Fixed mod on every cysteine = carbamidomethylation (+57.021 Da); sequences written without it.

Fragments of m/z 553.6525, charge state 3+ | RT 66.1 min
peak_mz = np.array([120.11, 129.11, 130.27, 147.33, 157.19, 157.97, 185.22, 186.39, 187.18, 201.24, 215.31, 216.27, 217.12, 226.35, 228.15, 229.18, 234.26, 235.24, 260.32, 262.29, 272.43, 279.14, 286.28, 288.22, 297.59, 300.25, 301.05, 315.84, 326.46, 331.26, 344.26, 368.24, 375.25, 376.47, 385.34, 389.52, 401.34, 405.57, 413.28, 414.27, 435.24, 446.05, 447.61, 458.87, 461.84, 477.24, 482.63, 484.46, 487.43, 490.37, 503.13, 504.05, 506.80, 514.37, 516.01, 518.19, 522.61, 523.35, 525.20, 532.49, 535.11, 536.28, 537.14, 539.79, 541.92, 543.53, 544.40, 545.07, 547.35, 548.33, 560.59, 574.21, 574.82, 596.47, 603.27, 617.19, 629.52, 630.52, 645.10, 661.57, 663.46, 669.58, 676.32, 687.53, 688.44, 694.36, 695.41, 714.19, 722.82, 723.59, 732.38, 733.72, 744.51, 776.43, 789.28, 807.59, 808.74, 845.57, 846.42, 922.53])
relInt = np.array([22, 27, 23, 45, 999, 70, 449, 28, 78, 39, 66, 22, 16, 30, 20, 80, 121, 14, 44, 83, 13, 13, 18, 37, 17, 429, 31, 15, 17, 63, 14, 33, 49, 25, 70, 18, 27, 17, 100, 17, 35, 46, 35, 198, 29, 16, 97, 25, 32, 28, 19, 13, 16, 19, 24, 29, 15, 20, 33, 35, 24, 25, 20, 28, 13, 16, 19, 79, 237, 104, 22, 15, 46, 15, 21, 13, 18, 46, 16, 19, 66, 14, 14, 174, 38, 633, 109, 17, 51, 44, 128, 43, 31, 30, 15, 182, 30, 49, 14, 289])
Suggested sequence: RDQ[Deamidated]M[Oxidation]IKGAIEVLIR
Conf.: speculative, 20%
Other contenders: RDQM[Oxidation]IKGAIEVLIR at M+1, speculative, 15%; another sequence or form, fair, 65%
A deamidated peptide is hard to tell from a heavier isotope of the unmodified one.
Precursor neutral mass: 1657.936 Da
Fragment ions (first sequence): y2 (288.22) | y12 2+ (694.36) | y1-H2O (157.19) | y10-H2O 2+ (547.35) | a1 (129.11)

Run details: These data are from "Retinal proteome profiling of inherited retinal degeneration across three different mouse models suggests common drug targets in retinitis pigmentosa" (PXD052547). The biological material was derived from Mus musculus. The sample: material: retina; genotype: RhoP23H/WT heterozygous; health: retinitis pigmentosa model (autosomal dominant). Peptides were produced with trypsin as the protease. Acquisition: HCD on Orbitrap Fusion Lumos. Fragment m/z values are accurate only to about 0.5.